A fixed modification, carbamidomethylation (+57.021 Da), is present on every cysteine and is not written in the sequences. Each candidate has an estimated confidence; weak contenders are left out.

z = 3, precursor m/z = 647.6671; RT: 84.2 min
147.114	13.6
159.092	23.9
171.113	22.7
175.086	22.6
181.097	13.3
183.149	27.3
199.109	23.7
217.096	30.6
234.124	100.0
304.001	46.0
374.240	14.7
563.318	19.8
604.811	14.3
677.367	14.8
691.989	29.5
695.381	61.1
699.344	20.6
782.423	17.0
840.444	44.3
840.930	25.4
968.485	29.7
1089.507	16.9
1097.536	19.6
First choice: NFPTVTALEWSPSHNLK, 90%
Precursor error: +0.1 ppm
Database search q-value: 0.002
Stretches of unproven order: N1-F2, P3-L8, P12-H14, N15-L16
Ion assignments:
  147.11 y1 +K
  374.24 y3 +NL
  695.38 y6 +PSH
  782.42 y7 +S
  968.49 y8 +W
  1097.54 y9 +E
  840.44 y15(2+)
  677.37 y6-H2O
  234.12 a2
  171.11 internal-PT-CO
  181.10 internal-PT-H2O
  199.11 internal-PT
  159.09 imm W

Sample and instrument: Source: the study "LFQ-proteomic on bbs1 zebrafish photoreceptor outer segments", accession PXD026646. Organism: Danio rerio. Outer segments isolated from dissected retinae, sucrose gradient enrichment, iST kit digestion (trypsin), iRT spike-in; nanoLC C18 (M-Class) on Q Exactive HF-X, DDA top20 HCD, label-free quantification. enzyme=trypsin. The fragmentation method was HCD.